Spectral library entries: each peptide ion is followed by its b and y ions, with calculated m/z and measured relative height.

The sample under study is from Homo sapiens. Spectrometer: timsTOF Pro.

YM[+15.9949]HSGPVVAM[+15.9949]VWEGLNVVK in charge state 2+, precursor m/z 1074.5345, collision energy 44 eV
[345.250]=2263 y3
[448.165]=1898 b3
[459.293]=4160 y4
[535.197]=4380 b4
[572.377]=4014 y5
[592.218]=4526 b5
[629.398]=6714 y6
[758.441]=1460 y7
[788.340]=5400 b7
[887.408]=10000 b8
[944.520]=3066 y8
[958.445]=4307 b9
[1105.480]=5400 b10
[1190.624]=3940 y10
[1204.549]=3650 b11
[1261.661]=4670 y11
[1390.628]=730 b12
[1556.850]=3066 y14
[1613.872]=3650 y15

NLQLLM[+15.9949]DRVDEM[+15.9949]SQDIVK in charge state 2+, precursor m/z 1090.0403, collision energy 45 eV
[246.181]=7109 y2
[359.265]=7109 y3
[474.292]=10000 y4
[582.361]=5781 b5
[602.351]=5303 y5
[844.423]=3613 b7
[965.461]=3855 y8
[1080.488]=6504 y9
[1214.620]=4700 b10

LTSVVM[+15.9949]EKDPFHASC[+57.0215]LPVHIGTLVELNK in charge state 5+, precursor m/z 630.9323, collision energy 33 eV
[215.139]=5098 b2
[261.156]=10000 y2
[374.240]=9312 y3
[401.239]=7744 b4
[503.282]=8237 y4
[562.327]=5391 y10++
[602.351]=9312 y5
[632.318]=5884 b11++
[660.388]=5488 y12++
[700.848]=5293 b12++
[715.435]=6963 y6
[776.386]=3137 b7
[796.945]=980 y14++
[816.483]=2157 y7
[840.461]=4216 y15++
[859.897]=4902 b15++
[873.504]=4902 y8
[875.980]=4607 y16++
[986.588]=6567 y9
[1014.500]=2157 b18++
[1018.043]=4119 y18++
[1019.508]=1078 b9
[1116.561]=4412 b10
[1123.647]=4412 y10
[1124.083]=2549 y20++
[1139.572]=3921 b20++
[1168.082]=2059 b21++
[1319.768]=2354 y12

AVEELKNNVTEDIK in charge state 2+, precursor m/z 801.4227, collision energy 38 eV
[260.197]=2681 y2
[300.155]=1804 b3
[375.224]=3401 y3
[429.198]=2937 b4
[504.266]=2578 y4
[542.282]=1907 b5
[605.314]=10000 y5
[704.383]=1340 y6
[784.420]=1237 b7
[818.425]=5205 y7
[898.463]=3813 b8
[932.468]=4587 y8
[997.531]=2217 b9
[1060.563]=2217 y9
[1098.579]=1134 b10
[1173.647]=1804 y10
[1227.622]=2062 b11
[1302.690]=2423 y11
[1342.649]=2834 b12

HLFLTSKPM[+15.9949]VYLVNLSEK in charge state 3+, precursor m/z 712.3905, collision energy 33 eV
[251.150]=1531 b2
[276.155]=3062 y2
[363.187]=1100 y3
[398.219]=2440 b3
[476.271]=2966 y4
[511.303]=5024 b4
[536.286]=3540 b9++
[585.821]=3206 b10++
[590.314]=3733 y5
[612.350]=3779 b5
[654.847]=10000 y11++
[667.352]=3301 b11++
[689.383]=4211 y6
[699.382]=2153 b6
[718.895]=1627 y12++
[723.894]=3684 b12++
[762.411]=2822 y13++
[773.429]=2632 b13++
[802.467]=2966 y7
[812.934]=3254 y14++
[827.477]=2201 b7
[830.450]=4163 b14++
[869.476]=3301 y15++
[886.992]=1531 b15++
[930.508]=1292 b16++
[943.011]=4785 y16++
[965.530]=2057 y8
[999.553]=3445 y17++
[1064.599]=1100 y9

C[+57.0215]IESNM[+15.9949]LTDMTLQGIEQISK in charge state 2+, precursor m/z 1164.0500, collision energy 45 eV
[234.145]=3538 y2
[347.229]=3477 y3
[475.287]=5244 y4
[604.330]=10000 y5
[717.414]=2622 y6
[774.436]=5791 y7
[902.494]=5547 y8
[1015.578]=2988 y9
[1116.626]=610 y10
[1211.474]=1769 b10